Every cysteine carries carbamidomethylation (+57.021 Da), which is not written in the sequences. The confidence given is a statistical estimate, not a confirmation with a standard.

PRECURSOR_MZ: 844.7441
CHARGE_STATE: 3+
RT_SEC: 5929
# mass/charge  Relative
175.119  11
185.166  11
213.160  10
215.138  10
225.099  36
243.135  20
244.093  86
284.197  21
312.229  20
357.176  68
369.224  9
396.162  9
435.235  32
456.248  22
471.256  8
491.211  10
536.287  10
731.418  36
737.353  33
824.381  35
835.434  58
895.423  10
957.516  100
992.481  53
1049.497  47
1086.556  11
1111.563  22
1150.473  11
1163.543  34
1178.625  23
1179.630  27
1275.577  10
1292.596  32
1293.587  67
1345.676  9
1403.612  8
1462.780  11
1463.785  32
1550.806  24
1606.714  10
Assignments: 175.119 [y_1 +R] | 435.235 [y_3 +PY] | 536.287 [y_4 +T] | 737.353 [y_6 +SN] | 824.381 [y_7 +S] | 895.423 [y_8 +A] | 992.481 [y_9 +P] | 1049.497 [y_10 +G] | 1163.543 [y_11 +N] | 1292.596 [y_12 +E] | 1606.714 [y_14 +WQ] | 244.093 [b_2 +DQ] | 357.176 [b_3 +L] | 456.248 [b_4 +V] | 1275.577 [y_12-NH3] | 1403.612 [y_13-NH3] | 185.166 [int. LV-CO] | 213.160 [int. LV] | 471.256 [int. TQLQ]
First choice: DQLVTQLQWQENGPASSNTPYR
Probability: 99%
PTMs: none
Chemical formula: C109H166N32O38
Mass error: +2.5 ppm
Intensity explained: 48%
Bond coverage: 14 of 21
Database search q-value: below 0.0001
Species: Mus musculus

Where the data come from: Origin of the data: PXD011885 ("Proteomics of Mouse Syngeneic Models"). Sample source (organism): Mus musculus. Lysis in 100 mM sodium carbonate; 20,000 g pellet as membrane fraction solubilised in RIPA; FASP digestion with trypsin/LysC; nano-LC C18 EASY-Spray column on Q Exactive, label-free (LFQ). Enzymatic digestion was performed using trypsin. Instrument and fragmentation method: Q Exactive, HCD.